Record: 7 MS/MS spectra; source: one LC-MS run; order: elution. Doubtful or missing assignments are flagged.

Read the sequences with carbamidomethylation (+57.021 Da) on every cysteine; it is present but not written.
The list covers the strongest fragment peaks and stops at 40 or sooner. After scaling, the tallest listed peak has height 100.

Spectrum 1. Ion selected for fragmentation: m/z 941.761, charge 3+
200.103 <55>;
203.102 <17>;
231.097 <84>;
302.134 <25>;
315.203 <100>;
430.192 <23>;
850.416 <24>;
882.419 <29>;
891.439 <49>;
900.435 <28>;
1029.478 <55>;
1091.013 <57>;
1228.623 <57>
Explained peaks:
200.103,internal-AQ
203.102,a2+
231.097,b2+
302.134,b3+
315.203,y3+
430.192,b4+
882.419,y8-H2O+
900.435,y8+
1029.478,y9+
1228.623,y11+
Suggested sequence: TEAQVQS(+79.97)TAEAGQDVAKEEQAQEPAK, 55% or TEAQVQST(+79.97)AEAGQDVAKEEQAQEPAK, 35%
Too few site-determining ions to place the modification firmly.

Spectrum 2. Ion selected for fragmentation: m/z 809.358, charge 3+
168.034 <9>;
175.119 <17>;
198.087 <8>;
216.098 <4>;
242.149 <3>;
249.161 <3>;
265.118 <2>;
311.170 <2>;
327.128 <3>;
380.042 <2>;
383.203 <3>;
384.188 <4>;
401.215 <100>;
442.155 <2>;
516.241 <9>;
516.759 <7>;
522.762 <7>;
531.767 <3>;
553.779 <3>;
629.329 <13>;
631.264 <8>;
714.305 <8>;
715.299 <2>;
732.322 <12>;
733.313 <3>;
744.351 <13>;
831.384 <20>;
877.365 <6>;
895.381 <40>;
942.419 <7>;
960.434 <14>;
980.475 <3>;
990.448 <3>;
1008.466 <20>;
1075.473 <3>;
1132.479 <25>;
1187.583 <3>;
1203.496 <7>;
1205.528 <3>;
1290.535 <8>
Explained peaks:
175.119,y1+
198.087,internal-SQ-H2O
216.098,internal-SQ
242.149,internal-LQ
265.118,internal-TY
383.203,y3-H2O+
384.188,y3-NH3+
401.215,y3+
516.241,b5+
629.329,y5+
631.264,b6+
714.305,b7-H2O+
715.299,b7-NH3+
732.322,b7+
744.351,y6+
831.384,y7+
877.365,b8-H2O+
895.381,b8+
942.419,y8-H2O+
960.434,y8+
980.475,a9+
990.448,b9-H2O+
1008.466,b9+
1075.473,y9+
1132.479,y10+
1203.496,y11+
1205.528,b11-H2O+
1290.535,y12+
Suggested sequence: KGDSQDTYLQSAGDESDLDPER, 99%

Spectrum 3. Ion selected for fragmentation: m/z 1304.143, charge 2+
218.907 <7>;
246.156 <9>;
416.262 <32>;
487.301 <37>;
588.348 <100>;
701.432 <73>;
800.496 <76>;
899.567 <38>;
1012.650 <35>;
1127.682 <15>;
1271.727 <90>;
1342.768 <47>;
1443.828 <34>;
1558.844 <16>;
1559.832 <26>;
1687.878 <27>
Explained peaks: no assignments
Suggested sequence: unidentified

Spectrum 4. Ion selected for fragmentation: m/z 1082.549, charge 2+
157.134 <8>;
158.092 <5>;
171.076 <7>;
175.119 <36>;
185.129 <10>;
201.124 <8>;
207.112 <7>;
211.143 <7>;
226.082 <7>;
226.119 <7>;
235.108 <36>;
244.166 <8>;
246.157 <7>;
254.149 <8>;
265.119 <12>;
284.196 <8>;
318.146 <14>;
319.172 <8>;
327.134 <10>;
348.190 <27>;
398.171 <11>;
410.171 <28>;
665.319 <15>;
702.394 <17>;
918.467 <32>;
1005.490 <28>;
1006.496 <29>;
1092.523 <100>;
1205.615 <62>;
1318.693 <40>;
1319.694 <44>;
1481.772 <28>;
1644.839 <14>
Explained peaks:
157.134,internal-AL-CO
158.092,y1-NH3+
175.119,y1+
185.129,internal-AL
201.124,internal-LS
207.112,a2+
235.108,b2+
246.157,y2+
265.119,internal-TY
327.134,internal-YY
348.190,b3+
665.319,b6-H2O+
702.394,y7+
918.467,y9+
1005.490,y10+
1006.496,y10+ isotope
1092.523,y11+
1205.615,y12+
1318.693,y13+
1319.694,y13+ isotope
1481.772,y14+
1644.839,y15+
Suggested sequence: YALATYYLLSSSEASANLAR, 99%

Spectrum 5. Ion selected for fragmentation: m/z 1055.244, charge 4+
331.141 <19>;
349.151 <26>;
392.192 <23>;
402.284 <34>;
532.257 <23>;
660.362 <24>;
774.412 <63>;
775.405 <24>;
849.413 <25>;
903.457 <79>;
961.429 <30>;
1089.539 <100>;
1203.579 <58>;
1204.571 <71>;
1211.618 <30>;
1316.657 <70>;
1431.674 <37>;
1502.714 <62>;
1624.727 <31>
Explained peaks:
331.141,b4-H2O+
349.151,b4+
402.284,y3+
660.362,y5+
774.412,y6+
903.457,y7+
1089.539,y8+
1203.579,y9+
1316.657,y10+
1431.674,y11+
1502.714,y12+
Suggested sequence: FGGSAWELDEASGEYYLHLFDVTQADLNWENEEVRK, 65% or FGGSAWELDEASGQYYLHLFDVTQADLNWENEEVRK via the M+1 peak, 25%
Different peptides fit this precursor.

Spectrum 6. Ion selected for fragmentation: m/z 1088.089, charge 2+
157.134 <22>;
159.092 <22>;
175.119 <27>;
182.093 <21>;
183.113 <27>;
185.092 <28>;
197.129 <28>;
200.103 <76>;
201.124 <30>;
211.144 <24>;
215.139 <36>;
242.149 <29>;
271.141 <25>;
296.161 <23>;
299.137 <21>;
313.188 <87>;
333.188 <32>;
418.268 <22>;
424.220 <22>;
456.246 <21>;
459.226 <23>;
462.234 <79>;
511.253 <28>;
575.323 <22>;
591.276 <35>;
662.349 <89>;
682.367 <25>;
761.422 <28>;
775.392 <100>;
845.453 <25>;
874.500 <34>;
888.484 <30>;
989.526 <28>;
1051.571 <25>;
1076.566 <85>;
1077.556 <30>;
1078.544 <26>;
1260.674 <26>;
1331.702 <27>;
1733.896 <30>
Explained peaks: no assignments
Suggested sequence: unassigned

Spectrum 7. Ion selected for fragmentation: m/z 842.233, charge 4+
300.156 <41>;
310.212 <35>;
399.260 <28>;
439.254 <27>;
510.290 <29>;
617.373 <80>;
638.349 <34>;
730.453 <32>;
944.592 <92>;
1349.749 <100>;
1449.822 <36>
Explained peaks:
300.156,b3+
310.212,internal-PLV
399.260,internal-TALL
439.254,internal-PLVE
510.290,b5+
617.373,y6+
638.349,internal-PLVEAQ
730.453,y7+
944.592,y9+
1349.749,y12+
Suggested sequence: VEAPLVEAQLIETALLNIVNYQTLIATKAAR, 60%

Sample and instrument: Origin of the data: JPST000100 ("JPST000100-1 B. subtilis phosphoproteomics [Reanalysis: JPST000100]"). Species sampled: Bacillus subtilis. Experimental condition: extract: phosphopeptide enrichment. The protein sample was treated with trypsin for digestion. For these measurements the instrument was TripleTOF 5600.